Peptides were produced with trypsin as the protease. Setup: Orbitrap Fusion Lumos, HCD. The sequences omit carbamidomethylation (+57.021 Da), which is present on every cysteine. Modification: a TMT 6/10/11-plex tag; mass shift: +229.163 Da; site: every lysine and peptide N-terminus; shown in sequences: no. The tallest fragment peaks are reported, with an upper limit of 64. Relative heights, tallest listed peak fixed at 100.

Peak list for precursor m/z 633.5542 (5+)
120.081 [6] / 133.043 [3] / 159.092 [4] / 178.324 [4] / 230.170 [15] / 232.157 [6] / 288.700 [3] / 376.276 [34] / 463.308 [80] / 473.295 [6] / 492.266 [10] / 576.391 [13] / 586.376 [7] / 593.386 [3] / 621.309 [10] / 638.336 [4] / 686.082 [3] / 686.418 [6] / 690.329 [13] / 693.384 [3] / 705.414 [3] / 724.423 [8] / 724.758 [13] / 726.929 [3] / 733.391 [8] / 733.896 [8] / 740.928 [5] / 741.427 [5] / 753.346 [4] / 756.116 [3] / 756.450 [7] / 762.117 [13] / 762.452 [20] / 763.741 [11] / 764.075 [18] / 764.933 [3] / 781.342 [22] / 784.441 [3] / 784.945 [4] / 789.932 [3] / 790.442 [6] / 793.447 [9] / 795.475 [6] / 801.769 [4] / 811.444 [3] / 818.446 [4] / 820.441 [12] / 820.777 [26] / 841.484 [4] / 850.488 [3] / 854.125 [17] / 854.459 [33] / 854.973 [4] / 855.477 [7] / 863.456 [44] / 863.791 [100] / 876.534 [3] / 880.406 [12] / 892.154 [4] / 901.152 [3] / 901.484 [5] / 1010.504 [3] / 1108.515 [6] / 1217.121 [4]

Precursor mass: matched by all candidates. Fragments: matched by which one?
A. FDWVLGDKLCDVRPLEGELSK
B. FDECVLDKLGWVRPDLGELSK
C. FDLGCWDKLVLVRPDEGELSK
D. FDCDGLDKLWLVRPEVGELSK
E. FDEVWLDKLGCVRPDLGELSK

Select B (FDECVLDKLGWVRPDLGELSK).

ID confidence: 0.99
Peak annotations: 120.081 Imm-F; 133.043 Imm-C(cam); 159.092 Imm-W; 230.170 whole tag; 232.157 y2++; 288.700 y3++; 376.276 y1; 463.308 y2; 473.295 int(DK); 492.266 b2; 576.391 y3; 586.376 int(LDK); 621.309 b3; 686.082 y14+++; 686.418 y14+++ M+1; 724.423 y15+++; 724.758 y15+++ M+1; 733.391 b8++; 733.896 b8++ M+1; 753.346 a4; 762.117 y16+++; 762.452 y5; 763.741 b15+++; 764.075 b15+++ M+1; 764.933 y11++; 781.342 b4; 784.441 y12-H2O++; 784.945 y12-H2O++ M+1; 789.932 b9++; 793.447 y12++; 818.446 b10++; 820.441 b17+++; 820.777 b17+++ M+1; 841.484 y13-NH3++; 863.456 b18+++; 863.791 b18+++ M+1; 880.406 b5; 901.152 b19+++; 901.484 b19+++ M+1; 1108.515 b7